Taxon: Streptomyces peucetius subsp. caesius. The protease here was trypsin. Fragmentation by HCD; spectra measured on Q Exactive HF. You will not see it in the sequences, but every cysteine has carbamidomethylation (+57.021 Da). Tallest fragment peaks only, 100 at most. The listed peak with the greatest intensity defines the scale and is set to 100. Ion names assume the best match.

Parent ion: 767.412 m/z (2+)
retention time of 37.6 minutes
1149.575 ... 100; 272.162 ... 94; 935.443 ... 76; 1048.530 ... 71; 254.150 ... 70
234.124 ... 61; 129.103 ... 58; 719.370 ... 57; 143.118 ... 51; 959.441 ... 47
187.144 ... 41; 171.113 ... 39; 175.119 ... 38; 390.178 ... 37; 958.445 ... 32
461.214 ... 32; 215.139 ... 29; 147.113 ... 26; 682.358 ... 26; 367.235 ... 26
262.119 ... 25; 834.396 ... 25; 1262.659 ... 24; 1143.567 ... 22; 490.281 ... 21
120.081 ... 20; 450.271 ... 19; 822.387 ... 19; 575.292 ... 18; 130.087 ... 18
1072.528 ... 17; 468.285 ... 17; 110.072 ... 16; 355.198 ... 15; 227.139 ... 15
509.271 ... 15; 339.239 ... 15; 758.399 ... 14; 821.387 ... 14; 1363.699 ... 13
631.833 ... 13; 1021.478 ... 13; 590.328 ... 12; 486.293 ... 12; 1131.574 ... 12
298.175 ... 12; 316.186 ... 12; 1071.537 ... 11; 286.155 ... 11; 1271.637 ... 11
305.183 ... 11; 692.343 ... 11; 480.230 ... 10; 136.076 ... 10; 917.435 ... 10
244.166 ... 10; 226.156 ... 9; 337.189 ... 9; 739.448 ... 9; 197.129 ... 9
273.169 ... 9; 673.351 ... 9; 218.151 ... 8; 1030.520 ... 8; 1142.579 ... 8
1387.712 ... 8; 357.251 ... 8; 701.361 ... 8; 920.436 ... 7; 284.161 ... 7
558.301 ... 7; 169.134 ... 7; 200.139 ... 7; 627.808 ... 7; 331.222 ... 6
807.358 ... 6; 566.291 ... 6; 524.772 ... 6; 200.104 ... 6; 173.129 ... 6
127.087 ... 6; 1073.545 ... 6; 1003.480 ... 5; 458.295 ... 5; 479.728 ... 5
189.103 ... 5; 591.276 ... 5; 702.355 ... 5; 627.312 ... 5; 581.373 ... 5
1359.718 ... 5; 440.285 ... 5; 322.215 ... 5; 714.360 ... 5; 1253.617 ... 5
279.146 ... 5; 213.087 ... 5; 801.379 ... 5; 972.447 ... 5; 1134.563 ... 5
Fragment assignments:
147.11,y1 +K
218.15,y2 +A
305.18,y3 +S
590.33,y5 +RE
719.37,y6 +E
834.40,y7 +D
935.44,y8 +T
1048.53,y9 +L
524.77,y9²⁺
1149.58,y10 +T
575.29,y10²⁺
1262.66,y11 +L
631.83,y11²⁺
1363.70,y12 +T
682.36,y12²⁺
171.11,b2 +GL
272.16,b3 +T
486.29,b5 +LT
1387.71,b13
129.10,y1-H2O
130.09,y1-NH3
200.14,y2-H2O
701.36,y6-H2O
917.44,y8-H2O
1030.52,y9-H2O
1131.57,y10-H2O
566.29,y10-H2O²⁺
673.35,y12-H2O²⁺
254.15,b3-H2O
367.24,b4-H2O
468.29,b5-H2O
581.37,b6-H2O
143.12,a2
244.17,a3
458.30,a5
1359.72,a13
758.40,precursor-H2O²⁺
187.14,int LT-CO
197.13,int LT-H2O
215.14,int LT
298.18,int TLT-H2O
316.19,int TLT
Best match: GLTLTLTDERESAK
Estimated confidence: firm, 99%
Mods: none; Elemental formula: C64H112N18O25; Calculated mass: 1532.8046 Da; Backbone bonds with an ion: 11 of 13; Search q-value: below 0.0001; Neutral mass: 1532.809 Da